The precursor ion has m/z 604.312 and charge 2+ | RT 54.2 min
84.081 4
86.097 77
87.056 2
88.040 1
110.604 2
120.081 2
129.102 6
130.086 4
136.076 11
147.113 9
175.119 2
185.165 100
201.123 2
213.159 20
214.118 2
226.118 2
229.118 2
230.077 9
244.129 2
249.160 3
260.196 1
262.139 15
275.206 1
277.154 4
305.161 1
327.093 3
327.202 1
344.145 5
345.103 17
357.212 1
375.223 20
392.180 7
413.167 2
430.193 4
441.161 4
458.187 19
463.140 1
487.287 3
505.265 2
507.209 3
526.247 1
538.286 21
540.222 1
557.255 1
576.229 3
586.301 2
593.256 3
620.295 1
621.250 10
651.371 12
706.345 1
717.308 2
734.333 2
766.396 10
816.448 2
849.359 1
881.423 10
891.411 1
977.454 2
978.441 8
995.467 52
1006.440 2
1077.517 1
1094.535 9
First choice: LVNDDLYLDK (high)
Monoisotopic mass: 1206.6132 Da
Matched intensity: 88%
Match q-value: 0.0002
Source protein: Uncharacterized protein (PBR_0282, D8DV03)
Species: Segatella baroniae
Observed mass: 1206.609 Da
Interpreted peaks: 84.081 K-NH3 immonium, 86.097 L/I immonium, 87.056 N immonium, 88.040 D immonium, 129.102 y1-H2O, 130.086 y1-NH3, 136.076 Y immonium, 147.113 y1, 185.165 a2, 201.123 int. DL-CO, 213.159 b2, 214.118 int. VN, 229.118 int. DL, 230.077 int. ND, 244.129 y2-H2O, 249.160 int. LY-CO, 262.139 y2, 277.154 int. LY, 327.202 b3, 344.145 int. DDL, 345.103 int. NDD, 357.212 y3-H2O, 375.223 y3, 392.180 int. DLY, 458.187 int. NDDL, 505.265 int. DLYL, 507.209 int. DDLY, 538.286 y4, 557.255 b5, 651.371 y5, 766.396 y6, 881.423 y7, 977.454 y8-H2O, 978.441 y8-NH3, 995.467 y8, 1077.517 y9-NH3, 1094.535 y9

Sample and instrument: Taxon: Segatella baroniae B14. Conditions of this sample: strain: B14; material: cells; medium: M2-B. Peptides were generated by digestion with trypsin. The mass spectrometer used was Q Exactive HF, with HCD as the fragmentation method.